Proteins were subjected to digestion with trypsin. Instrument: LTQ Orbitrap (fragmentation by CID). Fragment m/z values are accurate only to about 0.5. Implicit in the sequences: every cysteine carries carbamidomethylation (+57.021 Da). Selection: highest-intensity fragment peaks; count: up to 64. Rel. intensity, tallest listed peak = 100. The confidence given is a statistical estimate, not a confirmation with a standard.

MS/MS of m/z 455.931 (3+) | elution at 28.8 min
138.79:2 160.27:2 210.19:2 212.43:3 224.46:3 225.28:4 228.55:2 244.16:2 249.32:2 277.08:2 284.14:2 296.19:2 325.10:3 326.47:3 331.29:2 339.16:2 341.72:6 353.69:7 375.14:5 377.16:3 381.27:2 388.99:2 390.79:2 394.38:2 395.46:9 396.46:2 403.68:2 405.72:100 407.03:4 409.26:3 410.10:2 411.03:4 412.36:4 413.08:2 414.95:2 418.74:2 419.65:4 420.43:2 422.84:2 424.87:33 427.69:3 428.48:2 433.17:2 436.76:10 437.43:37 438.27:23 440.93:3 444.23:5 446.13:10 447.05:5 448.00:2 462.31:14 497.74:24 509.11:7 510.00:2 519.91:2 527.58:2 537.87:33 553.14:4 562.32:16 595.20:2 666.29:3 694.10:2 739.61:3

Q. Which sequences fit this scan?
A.
- ELEALGAHTIAIK, probability 99%

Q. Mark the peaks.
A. y3 (331.29) | y4 (444.23) | y6^2+ (341.72) | y8^2+ (405.72) | y10^2+ (497.74) | y11^2+ (562.32)